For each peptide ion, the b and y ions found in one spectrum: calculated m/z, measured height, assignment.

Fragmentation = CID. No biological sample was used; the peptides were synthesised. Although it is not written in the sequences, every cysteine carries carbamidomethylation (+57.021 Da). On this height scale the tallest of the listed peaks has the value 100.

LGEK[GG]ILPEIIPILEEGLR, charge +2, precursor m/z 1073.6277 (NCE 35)
<474.267, 2> (y4)
<542.293, 8> (b4)
<603.310, 2> (y5)
<610.866, 2> (b10++)
<655.377, 19> (b5)
<716.394, 3> (y6)
<768.461, 55> (b6)
<829.478, 1> (y7)
<865.514, 2> (b7)
<901.519, 1> (b15++)
<924.054, 2> (y15++)
<926.531, 31> (y8)
<988.575, 2> (y16++)
<994.557, 4> (b8)
<1017.086, 4> (y17++)
<1039.615, 11> (y9)
<1107.641, 7> (b9)
<1152.699, 4> (y10)
<1220.725, 20> (b10)
<1281.741, 2> (y11)
<1378.794, 100> (y12)
<1430.862, 2> (b12)
<1491.878, 31> (y13)
<1543.946, 1> (b13)
<1604.962, 5> (y14)
<1972.136, 2> (b17)

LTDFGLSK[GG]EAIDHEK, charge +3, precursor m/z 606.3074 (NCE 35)
<215.139, 8> (b2)
<276.155, 2> (y2)
<330.166, 5> (b3)
<356.685, 3> (y6++)
<413.214, 4> (y3)
<421.206, 7> (y7++)
<477.234, 4> (b4)
<488.759, 2> (b8++)
<528.241, 7> (y4)
<534.256, 5> (b5)
<542.275, 7> (y8++)
<553.280, 5> (b9++)
<585.791, 15> (y9++)
<588.798, 38> (b10++)
<641.325, 5> (y5)
<642.333, 5> (y10++)
<645.340, 2> (b11++)
<647.340, 5> (b6)
<670.844, 20> (y11++)
<702.854, 4> (b12++)
<712.362, 11> (y6)
<734.372, 2> (b7)
<744.378, 36> (y12++)
<771.383, 6> (b13++)
<801.892, 100> (y13++)
<835.905, 6> (b14++)
<841.405, 4> (y7)
<852.415, 34> (y14++)
<976.510, 2> (b8)
<1083.543, 1> (y8)

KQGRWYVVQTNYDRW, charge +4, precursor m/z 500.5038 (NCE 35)
<320.148, 3> (y4++)
<377.169, 1> (y5++)
<382.545, 4> (b9+++)
<410.217, 6> (b6++)
<416.228, 3> (b10+++)
<427.693, 2> (y6++)
<454.242, 3> (b11+++)
<459.751, 2> (b7++)
<476.225, 6> (y3)
<491.723, 100> (y7++)
<509.285, 9> (b8++)
<573.314, 15> (b9++)
<598.973, 5> (b14+++)
<623.838, 10> (b10++)
<639.289, 14> (y4)
<672.323, 2> (y10++)
<680.860, 9> (b11++)
<753.331, 2> (y5)

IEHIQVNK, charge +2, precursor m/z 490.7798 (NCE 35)
<147.113, 2> (y1)
<243.134, 8> (b2)
<261.156, 6> (y2)
<360.224, 6> (y3)
<369.716, 100> (y6++)
<380.193, 19> (b3)
<434.238, 12> (y7++)
<601.367, 20> (y5)
<621.336, 6> (b5)
<720.404, 10> (b6)
<738.426, 27> (y6)
<834.447, 6> (b7)
<867.468, 3> (y7)

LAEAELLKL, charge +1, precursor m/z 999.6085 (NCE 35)
<314.171, 12> (b3)
<373.281, 4> (y3)
<385.208, 8> (b4)
<486.365, 12> (y4)
<514.251, 23> (b5)
<615.408, 4> (y5)
<627.335, 100> (b6)
<686.445, 15> (y6)
<740.419, 83> (b7)
<815.487, 7> (y7)
<868.514, 21> (b8)
<886.524, 13> (y8)

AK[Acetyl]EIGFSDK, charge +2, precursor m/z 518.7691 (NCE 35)
<242.150, 35> (b2)
<242.642, 2> (b4++)
<262.140, 20> (y2)
<349.172, 12> (y3)
<371.193, 29> (b3)
<388.203, 2> (b7++)
<483.251, 12> (y8++)
<484.277, 12> (b4)
<496.240, 8> (y4)
<541.298, 2> (b5)
<553.262, 36> (y5)
<666.346, 39> (y6)
<688.366, 8> (b6)
<775.398, 28> (b7)
<795.388, 100> (y7)
<890.425, 3> (b8)